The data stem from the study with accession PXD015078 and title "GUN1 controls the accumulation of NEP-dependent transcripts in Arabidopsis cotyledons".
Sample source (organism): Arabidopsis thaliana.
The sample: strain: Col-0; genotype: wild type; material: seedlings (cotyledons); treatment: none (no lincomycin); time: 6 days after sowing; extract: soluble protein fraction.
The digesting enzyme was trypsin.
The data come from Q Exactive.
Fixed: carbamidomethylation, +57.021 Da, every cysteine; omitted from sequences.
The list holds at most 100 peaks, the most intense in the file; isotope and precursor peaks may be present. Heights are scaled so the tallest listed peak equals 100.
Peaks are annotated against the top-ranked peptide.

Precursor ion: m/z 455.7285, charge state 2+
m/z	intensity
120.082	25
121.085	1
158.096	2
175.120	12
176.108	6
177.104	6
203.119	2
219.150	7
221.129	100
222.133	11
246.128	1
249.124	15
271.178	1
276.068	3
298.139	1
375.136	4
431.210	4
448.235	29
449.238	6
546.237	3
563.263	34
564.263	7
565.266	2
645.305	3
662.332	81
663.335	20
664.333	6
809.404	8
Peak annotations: y1 175.120, y3 448.235, y4 563.263, y5 662.332, y6 809.404, b2 249.124, y1-NH3 158.096, y2-NH3 271.178, y3-NH3 431.210, y4-NH3 546.237, y5-NH3 645.305, a2 221.129, int. DC 276.068, int. VDC 375.136, immonium F 120.082, immonium F 13C 121.085, a2 13C 222.133, y3 13C 449.238, y4 13C 564.263, y4 13C2 565.266, y5 13C 663.335, y5 13C2 664.333
Peptide call: TFVDCLR (prob. 0.99)
Molecular formula: C39H63N11O12S
Calculated mass: 909.4378 Da
Error: +5.1 ppm
Explained intensity: 94%
Cleavages seen: 5 of 6